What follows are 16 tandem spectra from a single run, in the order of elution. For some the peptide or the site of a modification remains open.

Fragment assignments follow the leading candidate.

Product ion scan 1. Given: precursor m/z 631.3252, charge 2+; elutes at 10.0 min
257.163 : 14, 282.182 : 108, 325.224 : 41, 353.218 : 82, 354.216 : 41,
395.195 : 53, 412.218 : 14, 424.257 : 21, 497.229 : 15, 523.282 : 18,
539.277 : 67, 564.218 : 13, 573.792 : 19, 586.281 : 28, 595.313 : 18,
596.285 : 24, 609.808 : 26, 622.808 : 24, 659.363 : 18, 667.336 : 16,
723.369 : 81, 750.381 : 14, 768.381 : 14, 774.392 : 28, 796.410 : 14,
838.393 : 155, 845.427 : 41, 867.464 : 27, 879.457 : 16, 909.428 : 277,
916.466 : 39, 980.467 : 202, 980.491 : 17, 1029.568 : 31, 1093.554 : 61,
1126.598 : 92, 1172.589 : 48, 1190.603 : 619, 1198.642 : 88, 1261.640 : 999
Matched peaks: nothing assigned
Candidate: unidentified

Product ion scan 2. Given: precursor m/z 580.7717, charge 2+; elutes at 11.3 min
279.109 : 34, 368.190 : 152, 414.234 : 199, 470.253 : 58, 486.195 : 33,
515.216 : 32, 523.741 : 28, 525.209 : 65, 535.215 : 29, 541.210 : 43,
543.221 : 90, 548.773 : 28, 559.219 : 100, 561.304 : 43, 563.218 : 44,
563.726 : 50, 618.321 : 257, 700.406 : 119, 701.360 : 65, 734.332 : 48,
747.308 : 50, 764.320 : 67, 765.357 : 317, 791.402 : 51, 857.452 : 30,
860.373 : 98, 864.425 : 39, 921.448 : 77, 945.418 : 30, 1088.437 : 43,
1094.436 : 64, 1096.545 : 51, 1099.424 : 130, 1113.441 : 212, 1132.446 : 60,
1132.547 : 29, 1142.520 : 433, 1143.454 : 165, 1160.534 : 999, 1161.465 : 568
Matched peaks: nothing assigned
Candidate: no reliable match

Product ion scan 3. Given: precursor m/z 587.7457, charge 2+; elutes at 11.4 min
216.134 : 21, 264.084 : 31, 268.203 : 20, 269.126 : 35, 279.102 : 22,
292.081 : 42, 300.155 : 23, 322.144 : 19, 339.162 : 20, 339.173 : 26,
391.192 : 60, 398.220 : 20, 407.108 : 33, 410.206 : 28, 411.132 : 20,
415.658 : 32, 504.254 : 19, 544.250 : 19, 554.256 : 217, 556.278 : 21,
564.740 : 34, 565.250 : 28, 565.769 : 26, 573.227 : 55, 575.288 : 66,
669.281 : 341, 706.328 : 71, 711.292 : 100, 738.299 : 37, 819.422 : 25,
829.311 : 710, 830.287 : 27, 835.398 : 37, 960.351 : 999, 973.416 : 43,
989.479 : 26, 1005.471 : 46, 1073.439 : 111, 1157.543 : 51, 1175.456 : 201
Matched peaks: nothing assigned
Candidate: no reliable match

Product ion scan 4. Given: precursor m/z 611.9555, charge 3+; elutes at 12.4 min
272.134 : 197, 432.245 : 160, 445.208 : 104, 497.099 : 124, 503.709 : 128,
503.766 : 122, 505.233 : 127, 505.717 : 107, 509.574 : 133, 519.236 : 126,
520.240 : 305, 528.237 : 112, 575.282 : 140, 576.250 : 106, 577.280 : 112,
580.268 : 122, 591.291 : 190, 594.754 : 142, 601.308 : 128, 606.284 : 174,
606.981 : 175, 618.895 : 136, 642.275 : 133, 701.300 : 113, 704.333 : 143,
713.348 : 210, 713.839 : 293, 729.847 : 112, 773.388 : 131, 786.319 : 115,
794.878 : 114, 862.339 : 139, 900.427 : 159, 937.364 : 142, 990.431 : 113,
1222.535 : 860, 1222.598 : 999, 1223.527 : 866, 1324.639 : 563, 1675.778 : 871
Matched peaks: nothing assigned
Candidate: not identified

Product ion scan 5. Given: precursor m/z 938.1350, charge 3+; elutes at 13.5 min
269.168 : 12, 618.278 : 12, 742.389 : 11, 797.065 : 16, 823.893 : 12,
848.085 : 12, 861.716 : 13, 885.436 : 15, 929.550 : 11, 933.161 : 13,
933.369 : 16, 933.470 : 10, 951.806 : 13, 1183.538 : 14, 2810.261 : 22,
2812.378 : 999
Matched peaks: nothing assigned
Candidate: no reliable match

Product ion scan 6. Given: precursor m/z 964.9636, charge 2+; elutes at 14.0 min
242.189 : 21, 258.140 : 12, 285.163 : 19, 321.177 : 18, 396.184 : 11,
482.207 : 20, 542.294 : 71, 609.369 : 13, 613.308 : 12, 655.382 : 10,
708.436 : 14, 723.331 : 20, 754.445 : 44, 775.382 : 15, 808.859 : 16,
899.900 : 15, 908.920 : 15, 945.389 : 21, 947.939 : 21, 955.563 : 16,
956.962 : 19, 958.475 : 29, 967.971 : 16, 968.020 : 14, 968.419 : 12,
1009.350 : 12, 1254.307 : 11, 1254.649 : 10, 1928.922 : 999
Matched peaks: nothing assigned
Candidate: no peptide assigned

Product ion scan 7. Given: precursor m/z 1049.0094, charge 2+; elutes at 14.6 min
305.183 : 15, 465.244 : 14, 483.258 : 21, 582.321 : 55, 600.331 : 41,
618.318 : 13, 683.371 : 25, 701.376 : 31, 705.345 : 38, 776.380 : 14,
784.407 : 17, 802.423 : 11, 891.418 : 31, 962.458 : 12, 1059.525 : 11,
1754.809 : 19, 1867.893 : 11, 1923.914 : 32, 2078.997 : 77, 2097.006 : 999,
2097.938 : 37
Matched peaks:
1059.525	y9
705.345	y12-H2O^2+
2097.006	p
Candidate: (ac)-TIPDNSDRPGARIPC(cam)ETR [tentative]

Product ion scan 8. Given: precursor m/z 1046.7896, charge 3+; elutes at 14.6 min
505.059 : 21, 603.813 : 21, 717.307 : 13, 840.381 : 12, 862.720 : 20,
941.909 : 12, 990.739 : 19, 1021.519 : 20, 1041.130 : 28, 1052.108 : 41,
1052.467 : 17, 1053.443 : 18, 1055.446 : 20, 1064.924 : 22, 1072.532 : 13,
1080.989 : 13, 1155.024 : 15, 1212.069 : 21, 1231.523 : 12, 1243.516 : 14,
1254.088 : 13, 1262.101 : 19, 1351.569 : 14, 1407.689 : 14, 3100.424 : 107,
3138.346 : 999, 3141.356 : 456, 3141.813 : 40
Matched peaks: nothing assigned
Candidate: unknown

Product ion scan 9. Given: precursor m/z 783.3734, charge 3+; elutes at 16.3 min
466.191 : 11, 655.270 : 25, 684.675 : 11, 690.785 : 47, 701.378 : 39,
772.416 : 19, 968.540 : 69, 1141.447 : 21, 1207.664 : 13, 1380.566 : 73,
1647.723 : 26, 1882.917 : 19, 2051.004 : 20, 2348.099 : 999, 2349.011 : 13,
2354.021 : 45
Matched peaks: nothing assigned
Candidate: unidentified

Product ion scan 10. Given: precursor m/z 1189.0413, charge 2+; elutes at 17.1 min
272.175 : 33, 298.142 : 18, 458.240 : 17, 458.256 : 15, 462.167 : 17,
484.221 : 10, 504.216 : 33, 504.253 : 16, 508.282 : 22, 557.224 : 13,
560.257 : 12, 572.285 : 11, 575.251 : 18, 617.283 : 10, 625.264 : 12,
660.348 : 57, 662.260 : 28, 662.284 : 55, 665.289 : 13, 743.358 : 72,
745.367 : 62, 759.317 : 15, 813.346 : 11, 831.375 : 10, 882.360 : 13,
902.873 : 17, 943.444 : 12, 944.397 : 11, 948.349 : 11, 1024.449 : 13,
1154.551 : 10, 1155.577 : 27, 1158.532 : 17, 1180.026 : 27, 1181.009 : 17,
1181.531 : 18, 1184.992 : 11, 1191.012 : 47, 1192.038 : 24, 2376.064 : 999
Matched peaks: nothing assigned
Candidate: not identified

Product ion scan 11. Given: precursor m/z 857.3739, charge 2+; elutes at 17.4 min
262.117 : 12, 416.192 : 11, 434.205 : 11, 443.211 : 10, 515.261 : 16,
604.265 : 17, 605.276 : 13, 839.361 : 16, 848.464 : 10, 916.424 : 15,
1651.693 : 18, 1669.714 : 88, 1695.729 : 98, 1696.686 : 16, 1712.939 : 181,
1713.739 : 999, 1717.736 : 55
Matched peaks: nothing assigned
Candidate: unassigned

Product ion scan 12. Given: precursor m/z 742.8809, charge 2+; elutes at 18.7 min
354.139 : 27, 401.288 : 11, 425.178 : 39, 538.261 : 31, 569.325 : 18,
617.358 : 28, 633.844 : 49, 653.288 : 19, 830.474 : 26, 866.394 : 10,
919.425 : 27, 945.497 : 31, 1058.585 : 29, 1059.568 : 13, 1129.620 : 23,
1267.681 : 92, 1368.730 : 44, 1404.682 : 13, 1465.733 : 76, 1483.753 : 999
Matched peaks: nothing assigned
Candidate: not identified

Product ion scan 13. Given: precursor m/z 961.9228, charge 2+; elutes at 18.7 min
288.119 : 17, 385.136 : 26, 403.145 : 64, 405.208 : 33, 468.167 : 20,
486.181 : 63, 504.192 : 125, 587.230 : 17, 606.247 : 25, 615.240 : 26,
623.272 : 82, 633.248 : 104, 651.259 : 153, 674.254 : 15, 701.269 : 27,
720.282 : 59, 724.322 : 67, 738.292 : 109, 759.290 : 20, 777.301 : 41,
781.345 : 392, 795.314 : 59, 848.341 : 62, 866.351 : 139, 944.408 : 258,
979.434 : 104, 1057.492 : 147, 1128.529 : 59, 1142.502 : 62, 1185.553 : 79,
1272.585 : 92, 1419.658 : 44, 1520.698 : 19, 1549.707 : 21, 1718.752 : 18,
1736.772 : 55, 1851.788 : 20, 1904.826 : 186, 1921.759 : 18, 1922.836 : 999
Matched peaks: nothing assigned
Candidate: no confident match

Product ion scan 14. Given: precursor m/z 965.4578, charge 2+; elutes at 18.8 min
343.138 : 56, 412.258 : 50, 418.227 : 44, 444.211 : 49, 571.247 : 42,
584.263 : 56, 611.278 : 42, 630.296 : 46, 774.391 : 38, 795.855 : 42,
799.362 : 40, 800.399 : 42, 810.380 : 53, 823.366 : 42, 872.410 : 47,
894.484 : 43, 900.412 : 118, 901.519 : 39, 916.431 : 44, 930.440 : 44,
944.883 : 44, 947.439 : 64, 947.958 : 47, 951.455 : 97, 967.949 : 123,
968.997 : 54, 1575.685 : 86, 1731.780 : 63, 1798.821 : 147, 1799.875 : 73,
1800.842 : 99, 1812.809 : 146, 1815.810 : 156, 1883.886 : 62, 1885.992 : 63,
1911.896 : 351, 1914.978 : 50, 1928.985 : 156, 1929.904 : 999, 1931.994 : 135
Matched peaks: nothing assigned
Candidate: none found

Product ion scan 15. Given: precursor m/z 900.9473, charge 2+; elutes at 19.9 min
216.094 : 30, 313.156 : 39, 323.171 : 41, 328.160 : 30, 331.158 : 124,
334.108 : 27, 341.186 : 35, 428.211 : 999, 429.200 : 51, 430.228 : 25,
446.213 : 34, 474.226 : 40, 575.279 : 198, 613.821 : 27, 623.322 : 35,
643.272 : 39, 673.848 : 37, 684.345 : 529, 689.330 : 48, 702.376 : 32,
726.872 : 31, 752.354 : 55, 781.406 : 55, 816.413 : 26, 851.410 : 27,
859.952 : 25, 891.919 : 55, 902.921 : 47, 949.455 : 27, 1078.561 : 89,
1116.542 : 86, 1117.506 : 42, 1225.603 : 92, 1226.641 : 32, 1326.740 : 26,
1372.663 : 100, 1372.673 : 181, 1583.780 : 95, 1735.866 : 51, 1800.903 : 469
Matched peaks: nothing assigned
Candidate: no confident match

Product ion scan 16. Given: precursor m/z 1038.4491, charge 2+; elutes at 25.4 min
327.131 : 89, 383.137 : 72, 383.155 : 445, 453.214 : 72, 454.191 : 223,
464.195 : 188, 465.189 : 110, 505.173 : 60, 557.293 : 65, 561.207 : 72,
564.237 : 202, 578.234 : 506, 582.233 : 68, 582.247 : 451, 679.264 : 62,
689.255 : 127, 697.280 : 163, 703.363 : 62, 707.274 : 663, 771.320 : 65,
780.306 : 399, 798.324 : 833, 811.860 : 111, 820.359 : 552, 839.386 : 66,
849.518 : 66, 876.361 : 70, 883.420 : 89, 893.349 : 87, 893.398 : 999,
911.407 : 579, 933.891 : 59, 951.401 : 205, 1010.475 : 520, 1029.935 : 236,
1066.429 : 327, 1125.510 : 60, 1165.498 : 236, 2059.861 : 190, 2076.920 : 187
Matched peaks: nothing assigned
Candidate: none found

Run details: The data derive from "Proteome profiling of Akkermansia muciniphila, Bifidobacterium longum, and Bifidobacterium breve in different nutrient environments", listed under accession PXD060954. Organism of origin: Akkermansia muciniphila ATCC BAA-835. The sample: strain: ATCC BAA-835; treatment: monoculture; medium: BHI base medium; material: cell pellet; time: 24 h. enzyme=trypsin. Note that the instrument was timsTOF Pro.